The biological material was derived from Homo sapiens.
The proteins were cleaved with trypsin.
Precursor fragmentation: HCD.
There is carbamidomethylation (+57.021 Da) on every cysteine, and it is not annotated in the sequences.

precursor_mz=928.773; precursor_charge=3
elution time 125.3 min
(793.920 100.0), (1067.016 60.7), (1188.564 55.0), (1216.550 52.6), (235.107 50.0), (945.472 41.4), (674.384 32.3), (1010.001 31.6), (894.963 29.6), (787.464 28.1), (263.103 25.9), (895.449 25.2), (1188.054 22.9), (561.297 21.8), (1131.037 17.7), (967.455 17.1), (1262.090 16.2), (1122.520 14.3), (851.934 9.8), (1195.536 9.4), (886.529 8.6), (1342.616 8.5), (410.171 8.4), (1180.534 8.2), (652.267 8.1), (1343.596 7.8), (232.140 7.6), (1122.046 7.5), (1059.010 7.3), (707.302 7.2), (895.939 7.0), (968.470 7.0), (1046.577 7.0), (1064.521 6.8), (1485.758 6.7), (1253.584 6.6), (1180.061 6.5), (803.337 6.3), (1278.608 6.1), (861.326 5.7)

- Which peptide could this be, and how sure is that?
  DFFNQNETSDPARDTCVILTVEGR (99%)

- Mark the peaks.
  m/z 232.140: y2
m/z 561.297: y5
m/z 674.384: y6
m/z 787.464: y7
m/z 886.529: y8
m/z 1046.577: y9
m/z 793.920: y14²⁺
m/z 894.963: y16²⁺
m/z 945.472: y17²⁺
m/z 1010.001: y18²⁺
m/z 1067.016: y19²⁺
m/z 1131.037: y20²⁺
m/z 1188.054: y21²⁺
m/z 263.103: b2
m/z 410.171: b3
m/z 652.267: b5
m/z 1122.046: y20-H2O²⁺
m/z 1122.520: y20-NH3²⁺
m/z 235.107: a2
m/z 1188.564: y21²⁺+i

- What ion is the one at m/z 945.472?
  What appears at m/z 945.472 is y17²⁺, namely the last 17 residues (TSDPARDTCVILTVEGR), charge 2+.

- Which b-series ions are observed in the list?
  b2, b3 and b5.